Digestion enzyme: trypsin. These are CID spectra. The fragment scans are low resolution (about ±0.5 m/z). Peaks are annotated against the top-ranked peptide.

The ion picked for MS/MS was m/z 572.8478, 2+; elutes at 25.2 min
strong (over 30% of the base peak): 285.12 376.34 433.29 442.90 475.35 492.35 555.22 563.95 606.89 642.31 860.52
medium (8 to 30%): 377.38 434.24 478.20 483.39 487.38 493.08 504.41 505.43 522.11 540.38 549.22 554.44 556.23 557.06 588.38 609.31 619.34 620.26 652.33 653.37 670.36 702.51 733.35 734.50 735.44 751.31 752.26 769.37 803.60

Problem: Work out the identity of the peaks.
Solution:
y1	376.34
y2	475.35
y3	588.38
y4	702.51
y5	803.60
y6	860.52
y7++	487.38
b3	285.12
b7	670.36
b8	769.37
b7-H2O	652.33
b7-NH3	653.37
b8-H2O	751.31
precursor-H2O++	563.95
y1 M+1	377.38

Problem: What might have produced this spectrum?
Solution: NGIGTNLVK[TMT6plex]
Probability: 0.99

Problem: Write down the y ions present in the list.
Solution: y1, y2, y3, y4, y5, y6 and y7.